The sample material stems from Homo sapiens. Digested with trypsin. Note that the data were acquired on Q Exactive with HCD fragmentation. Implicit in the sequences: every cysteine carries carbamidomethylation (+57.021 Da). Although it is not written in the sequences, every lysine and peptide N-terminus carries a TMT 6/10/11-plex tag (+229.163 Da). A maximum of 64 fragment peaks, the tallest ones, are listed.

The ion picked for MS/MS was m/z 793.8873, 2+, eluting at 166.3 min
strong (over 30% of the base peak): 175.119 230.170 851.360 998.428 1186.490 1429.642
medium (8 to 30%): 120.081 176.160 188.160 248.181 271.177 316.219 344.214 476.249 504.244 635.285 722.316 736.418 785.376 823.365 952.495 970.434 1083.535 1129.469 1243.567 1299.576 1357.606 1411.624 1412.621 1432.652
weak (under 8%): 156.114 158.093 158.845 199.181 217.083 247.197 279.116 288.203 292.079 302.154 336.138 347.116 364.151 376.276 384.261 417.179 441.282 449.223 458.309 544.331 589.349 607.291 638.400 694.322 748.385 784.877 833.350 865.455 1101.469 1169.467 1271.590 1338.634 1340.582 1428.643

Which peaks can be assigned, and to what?
y1 (175.119), y2 (288.203), y4 (458.309), y5 (589.349), y6 (736.418), y7 (865.455), y8 (952.495), y9 (1083.535), y10 (1243.567), b1 (344.214), b2 (504.244), b3 (635.285), b4 (722.316), b5 (851.360), b6 (998.428), b7 (1129.469), b8 (1186.490), b9 (1299.576), y1-17 (158.093), y2-17 (271.177), y3-17 (384.261), y4-17 (441.282), b5-18 (833.350), b8-17 (1169.467), a1 (316.219), a2 (476.249), a3 (607.291), a4 (694.322), a5 (823.365), a6 (970.434), a7 (1101.469), precursor-18^2+ (784.877), precursor-17^2+ (785.376), int. SE (217.083), int. FM (279.116), int. CM (292.079), int. MGL (302.154), int. FMG (336.138), int. SEF (364.151), int. FMGL (449.223), immonium F (120.081), cleaved tag (230.170)

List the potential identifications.
NCMSEFMGLIR
Certainty: confident, 99%
Not ruled out: none close

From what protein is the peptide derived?
Homogentisate 1,2-dioxygenase (HGD, Q93099), residues 337 to 347.